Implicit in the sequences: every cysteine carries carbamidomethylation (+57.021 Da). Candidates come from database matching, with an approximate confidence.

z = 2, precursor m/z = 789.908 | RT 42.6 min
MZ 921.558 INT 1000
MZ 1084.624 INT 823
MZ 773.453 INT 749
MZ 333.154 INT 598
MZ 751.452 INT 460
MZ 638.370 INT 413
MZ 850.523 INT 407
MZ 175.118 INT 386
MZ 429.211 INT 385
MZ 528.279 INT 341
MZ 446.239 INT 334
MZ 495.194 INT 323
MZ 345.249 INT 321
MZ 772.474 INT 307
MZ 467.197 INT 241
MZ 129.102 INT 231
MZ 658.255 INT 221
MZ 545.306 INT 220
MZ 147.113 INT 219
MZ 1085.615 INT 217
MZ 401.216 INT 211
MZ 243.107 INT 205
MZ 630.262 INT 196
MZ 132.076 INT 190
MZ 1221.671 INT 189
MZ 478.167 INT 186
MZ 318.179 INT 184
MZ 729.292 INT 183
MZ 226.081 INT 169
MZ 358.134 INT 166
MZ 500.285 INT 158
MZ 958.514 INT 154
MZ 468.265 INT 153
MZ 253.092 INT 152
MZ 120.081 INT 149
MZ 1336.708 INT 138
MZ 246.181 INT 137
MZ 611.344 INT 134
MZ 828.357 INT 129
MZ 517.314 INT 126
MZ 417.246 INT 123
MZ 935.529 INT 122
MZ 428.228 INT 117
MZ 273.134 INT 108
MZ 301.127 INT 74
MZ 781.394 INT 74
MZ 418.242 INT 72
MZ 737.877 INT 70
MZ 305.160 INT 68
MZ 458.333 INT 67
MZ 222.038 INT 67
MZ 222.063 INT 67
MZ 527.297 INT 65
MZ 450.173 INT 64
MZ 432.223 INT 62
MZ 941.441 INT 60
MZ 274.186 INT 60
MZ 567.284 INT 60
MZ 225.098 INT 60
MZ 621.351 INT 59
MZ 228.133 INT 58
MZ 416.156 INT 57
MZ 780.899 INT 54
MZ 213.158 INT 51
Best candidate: NQDHYAVLGLGHVR - 0.99
Molecular formula: C69H107N23O20
Intensity explained: 54%
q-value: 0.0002
Organism: Mus musculus
Interpreted peaks:
175.118: y(1)
274.186: y(2)
468.265: y(4)
638.370: y(6)
751.452: y(7)
850.523: y(8)
921.558: y(9)
1084.624: y(10)
1221.671: y(11)
611.344: y(11)²⁺
1336.708: y(12)
243.107: b(2)
358.134: b(3)
495.194: b(4)
658.255: b(5)
729.292: b(6)
828.357: b(7)
941.441: b(8)
621.351: y(6)-NH3
417.246: y(8)-NH3²⁺
225.098: b(2)-H2O
226.081: b(2)-NH3
478.167: b(4)-NH3
467.197: a(4)
630.262: a(5)
780.899: p-H2O²⁺
781.394: p-NH3²⁺
213.158: int VL
228.133: int GLG
253.092: int DH
273.134: int HY-CO
301.127: int HY
416.156: int DHY

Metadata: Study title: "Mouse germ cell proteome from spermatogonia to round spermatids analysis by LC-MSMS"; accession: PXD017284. The sample material stems from Mus musculus. Recorded for this sample: material: male germ cells; fraction: fraction 4. For digestion, trypsin was used. Acquisition: HCD on Q Exactive HF.